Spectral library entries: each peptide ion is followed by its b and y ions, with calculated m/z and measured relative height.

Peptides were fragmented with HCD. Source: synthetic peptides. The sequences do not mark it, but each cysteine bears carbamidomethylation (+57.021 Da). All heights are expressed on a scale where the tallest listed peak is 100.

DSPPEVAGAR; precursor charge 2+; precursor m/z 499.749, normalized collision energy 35
#1 m/z 175.119 (5) y(1)
#2 m/z 203.066 (3) b(2)
#3 m/z 303.178 (3) y(3)
#4 m/z 350.193 (41) y(7)^2
#5 m/z 374.215 (9) y(4)
#6 m/z 398.719 (100) y(8)^2
#7 m/z 473.283 (16) y(5)
#8 m/z 602.326 (14) y(6)
#9 m/z 699.378 (77) y(7)
#10 m/z 796.431 (14) y(8)

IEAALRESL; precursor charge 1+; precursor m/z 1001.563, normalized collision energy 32
#1 m/z 243.134 (9) b(2)
#2 m/z 314.171 (17) b(3)
#3 m/z 385.208 (29) b(4)
#4 m/z 498.292 (5) b(5)
#5 m/z 504.278 (8) y(4)
#6 m/z 617.362 (6) y(5)
#7 m/z 654.393 (28) b(6)
#8 m/z 759.436 (77) y(7)
#9 m/z 783.436 (15) b(7)
#10 m/z 870.468 (10) b(8)
#11 m/z 888.479 (100) y(8)

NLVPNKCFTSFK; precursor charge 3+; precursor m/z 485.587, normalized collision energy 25
#1 m/z 147.113 (3) y(1)
#2 m/z 228.134 (17) b(2)
#3 m/z 294.181 (1) y(2)
#4 m/z 327.203 (11) b(3)
#5 m/z 381.213 (1) y(3)
#6 m/z 482.261 (2) y(4)
#7 m/z 516.253 (4) y(8)^2
#8 m/z 564.779 (100) y(9)^2
#9 m/z 614.313 (49) y(10)^2
#10 m/z 629.329 (2) y(5)
#11 m/z 670.855 (2) y(11)^2
#12 m/z 789.360 (3) y(6)
#13 m/z 917.455 (3) y(7)
#14 m/z 1031.498 (2) y(8)

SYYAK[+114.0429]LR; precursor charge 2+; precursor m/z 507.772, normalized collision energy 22
#1 m/z 175.119 (6) y(1)
#2 m/z 251.103 (52) b(2)
#3 m/z 288.203 (11) y(2)
#4 m/z 382.724 (55) y(5)^2
#5 m/z 414.166 (18) b(3)
#6 m/z 464.256 (9) y(6)^2
#7 m/z 485.203 (6) b(4)
#8 m/z 530.341 (21) y(3)
#9 m/z 601.378 (48) y(4)
#10 m/z 727.341 (5) b(5)
#11 m/z 764.441 (100) y(5)
#12 m/z 840.425 (3) b(6)

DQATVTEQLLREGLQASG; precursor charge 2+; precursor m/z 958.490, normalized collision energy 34
#1 m/z 163.071 (10) y(2)
#2 m/z 234.108 (3) y(3)
#3 m/z 244.093 (100) b(2)
#4 m/z 315.130 (47) b(3)
#5 m/z 362.167 (7) y(4)
#6 m/z 416.178 (31) b(4)
#7 m/z 475.251 (2) y(5)
#8 m/z 515.246 (6) b(5)
#9 m/z 616.294 (5) b(6)
#10 m/z 628.336 (3) b(11)^2
#11 m/z 661.315 (2) y(7)
#12 m/z 692.857 (3) b(12)^2
#13 m/z 721.368 (5) b(13)^2
#14 m/z 745.336 (2) b(7)
#15 m/z 777.910 (2) b(14)^2
#16 m/z 817.416 (33) y(8)
#17 m/z 873.395 (3) b(8)
#18 m/z 877.458 (3) b(16)^2
#19 m/z 930.500 (22) y(9)
#20 m/z 986.479 (5) b(9)
#21 m/z 1043.584 (11) y(10)
#22 m/z 1171.643 (12) y(11)
#23 m/z 1255.664 (10) b(11)
#24 m/z 1300.686 (10) y(12)
#25 m/z 1384.707 (5) b(12)
#26 m/z 1401.733 (26) y(13)
#27 m/z 1441.728 (3) b(13)
#28 m/z 1500.802 (5) y(14)
#29 m/z 1554.812 (2) b(14)

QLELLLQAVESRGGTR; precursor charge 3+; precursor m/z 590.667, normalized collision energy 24
#1 m/z 175.119 (2) y(1)
#2 m/z 242.150 (9) b(2)
#3 m/z 317.175 (3) y(6)^2
#4 m/z 371.193 (5) b(3)
#5 m/z 381.696 (6) y(7)^2
#6 m/z 431.230 (6) y(8)^2
#7 m/z 466.749 (17) y(9)^2
#8 m/z 484.277 (3) b(4)
#9 m/z 530.778 (42) y(10)^2
#10 m/z 587.320 (100) y(11)^2
#11 m/z 597.361 (3) b(5)
#12 m/z 643.862 (58) y(12)^2
#13 m/z 700.404 (27) y(13)^2
#14 m/z 764.926 (45) y(14)^2
#15 m/z 821.468 (8) y(15)^2
#16 m/z 932.491 (3) y(9)

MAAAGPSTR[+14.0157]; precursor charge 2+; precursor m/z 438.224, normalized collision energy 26
#1 m/z 189.135 (2) y(1)
#2 m/z 203.085 (56) b(2)
#3 m/z 237.637 (6) y(4)^2
#4 m/z 266.148 (8) y(5)^2
#5 m/z 274.122 (50) b(3)
#6 m/z 301.666 (4) y(6)^2
#7 m/z 337.185 (6) y(7)^2
#8 m/z 345.159 (7) b(4)
#9 m/z 372.704 (3) y(8)^2
#10 m/z 377.214 (2) y(3)
#11 m/z 402.181 (3) b(5)
#12 m/z 474.267 (35) y(4)
#13 m/z 531.289 (81) y(5)
#14 m/z 602.326 (62) y(6)
#15 m/z 673.363 (100) y(7)
#16 m/z 744.400 (38) y(8)

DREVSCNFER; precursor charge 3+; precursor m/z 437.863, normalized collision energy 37
#1 m/z 175.119 (72) y(1)
#2 m/z 201.093 (5) b(3)^2
#3 m/z 226.119 (6) y(3)^2
#4 m/z 272.135 (30) b(2)
#5 m/z 294.143 (9) b(5)^2
#6 m/z 304.162 (42) y(2)
#7 m/z 401.178 (100) b(3)
#8 m/z 451.230 (54) y(3)
#9 m/z 500.246 (58) b(4)
#10 m/z 565.273 (50) y(4)
#11 m/z 587.278 (31) b(5)
#12 m/z 725.304 (14) y(5)
#13 m/z 747.309 (7) b(6)
#14 m/z 812.336 (6) y(6)
#15 m/z 861.352 (6) b(7)

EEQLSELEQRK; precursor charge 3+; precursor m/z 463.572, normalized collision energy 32
#1 m/z 147.113 (4) y(1)
#2 m/z 216.140 (2) y(3)^2
#3 m/z 259.092 (3) b(2)
#4 m/z 280.661 (2) y(4)^2
#5 m/z 303.214 (5) y(2)
#6 m/z 337.203 (25) y(5)^2
#7 m/z 387.151 (2) b(3)
#8 m/z 401.725 (15) y(6)^2
#9 m/z 431.272 (27) y(3)
#10 m/z 445.241 (100) y(7)^2
#11 m/z 501.783 (45) y(8)^2
#12 m/z 560.315 (42) y(4)
#13 m/z 565.812 (10) y(9)^2
#14 m/z 630.333 (1) y(10)^2
#15 m/z 673.399 (43) y(5)
#16 m/z 802.442 (14) y(6)
#17 m/z 889.474 (30) y(7)
#18 m/z 1002.558 (3) y(8)

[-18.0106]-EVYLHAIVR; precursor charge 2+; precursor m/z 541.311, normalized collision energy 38
#1 m/z 175.119 (48) y(1)
#2 m/z 211.108 (3) b(2)
#3 m/z 274.187 (14) y(2)
#4 m/z 298.187 (86) y(5)^2
#5 m/z 354.729 (9) y(6)^2
#6 m/z 374.171 (15) b(3)
#7 m/z 387.271 (29) y(3)
#8 m/z 436.261 (4) y(7)^2
#9 m/z 458.309 (100) y(4)
#10 m/z 487.255 (1) b(4)
#11 m/z 595.367 (80) y(5)
#12 m/z 624.314 (9) b(5)
#13 m/z 695.351 (6) b(6)
#14 m/z 708.452 (18) y(6)
#15 m/z 808.435 (2) b(7)
#16 m/z 871.515 (5) y(7)